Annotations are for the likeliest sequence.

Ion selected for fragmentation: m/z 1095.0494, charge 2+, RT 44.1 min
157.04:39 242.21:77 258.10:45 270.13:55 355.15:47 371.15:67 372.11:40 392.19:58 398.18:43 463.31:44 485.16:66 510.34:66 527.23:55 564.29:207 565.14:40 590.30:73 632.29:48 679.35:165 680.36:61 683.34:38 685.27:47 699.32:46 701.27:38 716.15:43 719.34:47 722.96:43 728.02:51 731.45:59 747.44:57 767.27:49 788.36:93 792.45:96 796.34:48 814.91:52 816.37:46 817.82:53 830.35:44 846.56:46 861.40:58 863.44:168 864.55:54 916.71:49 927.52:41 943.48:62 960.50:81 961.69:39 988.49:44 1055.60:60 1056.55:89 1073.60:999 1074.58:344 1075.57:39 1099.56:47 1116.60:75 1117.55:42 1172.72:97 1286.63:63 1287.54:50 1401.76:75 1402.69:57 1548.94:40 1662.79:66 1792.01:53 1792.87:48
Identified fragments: 392.19 -> y3; 463.31 -> y4; 564.29 -> y5; 679.35 -> y6; 792.45 -> y7; 863.44 -> y8; 1073.60 -> y10; 1172.72 -> y11; 1286.63 -> y12; 1401.76 -> y13; 1548.94 -> y14; 1662.79 -> y15; 1792.01 -> y16; 960.50 -> y17++; 157.04 -> b1; 270.13 -> b2; 398.18 -> b3; 527.23 -> b4; 788.36 -> b6; 1116.60 -> b9; 1055.60 -> y10-H2O; 1056.55 -> y10-NH3; 510.34 -> b4-NH3; 1099.56 -> b9-NH3; 242.21 -> a2; 565.14 -> y5 13C; 680.36 -> y6 13C; 864.55 -> y8 13C; 1074.58 -> y10 13C; 1117.55 -> b9 13C; 1287.54 -> y12 13C; 1402.69 -> y13 13C; 1792.87 -> y16 13C
Rank 1: (+43.01)-ILQENFDNVPIALDTANMK, probability 40%; (+43.01)-LLQENFDNVPIALDTANMK, probability 40%; another sequence or form, probability 20%
These differ only by I and L, which have the same mass.

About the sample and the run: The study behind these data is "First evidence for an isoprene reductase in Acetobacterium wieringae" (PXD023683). Experimental condition: organism: enrichment culture (Acetobacterium wieringae and Comamonas sp.); material: cells; medium: H2/bicarbonate minimal medium; treatment: no isoprene; time: 10 days. The protease used was trypsin. Fragmentation by HCD; spectra measured on Orbitrap Fusion Lumos. Fragment m/z values are accurate only to about 0.5.